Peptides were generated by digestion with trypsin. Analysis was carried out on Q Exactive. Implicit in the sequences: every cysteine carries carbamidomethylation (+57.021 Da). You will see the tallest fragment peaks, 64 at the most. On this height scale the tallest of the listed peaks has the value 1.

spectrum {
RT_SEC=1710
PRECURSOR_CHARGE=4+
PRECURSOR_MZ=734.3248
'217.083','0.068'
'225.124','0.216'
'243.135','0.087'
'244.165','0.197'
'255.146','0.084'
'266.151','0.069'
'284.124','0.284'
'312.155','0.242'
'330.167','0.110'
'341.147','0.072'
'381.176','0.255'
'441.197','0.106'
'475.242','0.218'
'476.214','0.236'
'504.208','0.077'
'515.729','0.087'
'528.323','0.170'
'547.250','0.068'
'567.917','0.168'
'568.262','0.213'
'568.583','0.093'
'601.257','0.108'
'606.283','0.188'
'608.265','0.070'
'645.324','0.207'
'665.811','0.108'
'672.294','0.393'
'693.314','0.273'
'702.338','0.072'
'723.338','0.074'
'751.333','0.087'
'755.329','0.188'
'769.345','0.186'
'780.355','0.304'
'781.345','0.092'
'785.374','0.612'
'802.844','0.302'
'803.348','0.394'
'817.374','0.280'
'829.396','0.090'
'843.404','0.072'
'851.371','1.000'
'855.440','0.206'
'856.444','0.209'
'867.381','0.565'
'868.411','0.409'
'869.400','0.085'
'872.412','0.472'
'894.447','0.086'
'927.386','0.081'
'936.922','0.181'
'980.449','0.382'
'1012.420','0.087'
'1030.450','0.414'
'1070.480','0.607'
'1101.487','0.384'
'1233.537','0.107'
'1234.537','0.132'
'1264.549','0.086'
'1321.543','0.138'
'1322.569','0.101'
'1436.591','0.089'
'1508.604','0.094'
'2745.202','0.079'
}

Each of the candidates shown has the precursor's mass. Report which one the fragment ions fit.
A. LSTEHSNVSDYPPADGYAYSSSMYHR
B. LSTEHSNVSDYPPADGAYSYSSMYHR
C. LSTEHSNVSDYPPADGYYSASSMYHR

A, sequence LSTEHSNVSDYPPADGYAYSSSMYHR.

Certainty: 0.99
Interpreted peaks: 266.15 int PPA; 284.12 int PAD; 341.15 int PADG; 381.18 int PPAD; 441.20 y11³⁺; 475.24 y3; 504.21 int PADGY; 515.73 y8²⁺; 567.92 y15³⁺; 568.26 b5; 606.28 y4; 608.27 b11-H2O²⁺; 665.81 b12²⁺; 693.31 y5; 751.33 b7-H2O; 769.35 b7; 780.36 y6; 802.84 y14²⁺; 803.35 y14²⁺ isotope; 851.37 y15²⁺; 867.38 y7; 868.41 b8; 1012.42 y8-H2O; 1030.45 y8; 1070.48 b10; 1101.49 y9; 1233.54 b11; 1234.54 b11 isotope; 1264.55 y10; 1321.54 y11; 1436.59 y12